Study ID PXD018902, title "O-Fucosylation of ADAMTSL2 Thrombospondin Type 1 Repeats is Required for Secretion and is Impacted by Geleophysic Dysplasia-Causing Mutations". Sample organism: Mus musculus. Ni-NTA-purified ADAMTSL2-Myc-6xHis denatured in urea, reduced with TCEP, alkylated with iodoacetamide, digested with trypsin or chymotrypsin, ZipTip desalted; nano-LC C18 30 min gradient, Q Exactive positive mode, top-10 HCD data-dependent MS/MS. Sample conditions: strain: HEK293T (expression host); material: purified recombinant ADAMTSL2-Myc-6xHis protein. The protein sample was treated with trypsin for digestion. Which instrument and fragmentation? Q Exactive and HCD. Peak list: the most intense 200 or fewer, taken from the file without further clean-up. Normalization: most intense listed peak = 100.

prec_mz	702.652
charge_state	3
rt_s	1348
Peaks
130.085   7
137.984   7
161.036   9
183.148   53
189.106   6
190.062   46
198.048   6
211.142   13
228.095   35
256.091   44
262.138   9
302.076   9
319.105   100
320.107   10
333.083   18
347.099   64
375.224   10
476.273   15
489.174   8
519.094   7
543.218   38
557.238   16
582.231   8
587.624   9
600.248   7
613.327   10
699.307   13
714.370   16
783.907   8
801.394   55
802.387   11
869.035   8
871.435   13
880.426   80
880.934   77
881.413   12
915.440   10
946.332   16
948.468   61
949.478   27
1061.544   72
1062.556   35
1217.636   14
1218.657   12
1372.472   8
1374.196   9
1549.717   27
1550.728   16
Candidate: (cam)-C(cam)EPIGC(cam)DGVLFSTHTLDK
How sure: favoured, 65%
Competing matches: C(cam)E(cam)PIGC(cam)DGVLFSTHTLDK, outside chance, 25%
Protein: ADAMTS-like protein 2 (Adamtsl2, Q7TSK7); Protein positions: 185-202; Taxon: Mus musculus; Neutral mass: 2104.934 Da
Fragment annotation, taking the likeliest candidate: 262.14 y2 | 375.22 y3 | 476.27 y4 | 613.33 y5 | 714.37 y6 | 801.39 y7 | 948.47 y8 | 1061.54 y9 | 1217.64 y11 | 1549.72 y14 | 880.43 y16^2 | 347.10 b2 | 557.24 b4 | 946.33 b8 | 130.09 y1-17 | 871.44 y16-18^2 | 190.06 a1 | 319.11 a2 | 183.15 internal PI-28 | 211.14 internal PI | 333.08 internal GC(cam)D | 543.22 internal PIGC(cam)D | 320.11 a2 M+1 | 880.93 y16^2 M+1 | 949.48 y8 M+1 | 1062.56 y9 M+1 | 1550.73 y14 M+1